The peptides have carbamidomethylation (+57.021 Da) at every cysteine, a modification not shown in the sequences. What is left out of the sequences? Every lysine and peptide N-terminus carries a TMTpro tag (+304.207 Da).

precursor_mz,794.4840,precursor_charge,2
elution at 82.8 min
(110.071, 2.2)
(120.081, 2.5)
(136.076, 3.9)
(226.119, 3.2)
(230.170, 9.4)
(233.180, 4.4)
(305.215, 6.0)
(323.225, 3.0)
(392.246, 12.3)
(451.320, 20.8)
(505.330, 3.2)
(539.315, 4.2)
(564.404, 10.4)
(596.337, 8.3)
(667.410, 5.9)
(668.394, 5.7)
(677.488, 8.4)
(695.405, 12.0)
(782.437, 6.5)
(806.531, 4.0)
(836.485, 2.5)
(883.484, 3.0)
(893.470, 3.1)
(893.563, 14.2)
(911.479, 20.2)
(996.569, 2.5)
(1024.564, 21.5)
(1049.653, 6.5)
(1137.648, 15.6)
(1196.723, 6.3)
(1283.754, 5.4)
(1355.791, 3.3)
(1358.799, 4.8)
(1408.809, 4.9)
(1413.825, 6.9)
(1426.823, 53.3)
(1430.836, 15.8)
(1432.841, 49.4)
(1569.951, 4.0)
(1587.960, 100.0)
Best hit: SFGVSELLK
ID confidence: almost certain, 99%
PTMs: only the fixed ones; Molecular formula: C61[13C]14H124N12[15N]4O20; Precursor mass error: +0.4 ppm; Intensity explained: 61%; Backbone bonds with an ion: 8 of 8; Neutral mass: 1586.953 Da; Peptide ends: one end was not made by the enzyme; Stretches of unproven order: none
Fragment matches: Imm-F at 120.081 | intact tag at 305.215 | b1 at 392.246 | y1 at 451.320 | b2 at 539.315 | y2 at 564.404 | b3 at 596.337 | a4 at 667.410 | y3 at 677.488 | b4 at 695.405 | b5 at 782.437 | y4 at 806.531 | a6 at 883.484 | b6-H2O at 893.470 | y5 at 893.563 | b6 at 911.479 | a7 at 996.569 | b7 at 1024.564 | y7 at 1049.653 | b8 at 1137.648 | y8 at 1196.723 | prec at 1587.960

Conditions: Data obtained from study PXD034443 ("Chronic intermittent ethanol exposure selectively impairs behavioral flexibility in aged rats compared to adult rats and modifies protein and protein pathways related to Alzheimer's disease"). Organism(s): Rattus norvegicus. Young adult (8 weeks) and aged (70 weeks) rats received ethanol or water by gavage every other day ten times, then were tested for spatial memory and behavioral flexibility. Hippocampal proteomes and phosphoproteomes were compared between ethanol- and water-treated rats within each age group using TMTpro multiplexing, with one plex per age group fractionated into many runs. Sample conditions: material: hippocampus; time: young adult (8 weeks old at start); tmt mix: ethanol gavage and water gavage rats; fraction: 12. The proteins had been digested by trypsin. Instrument | Q Exactive HF.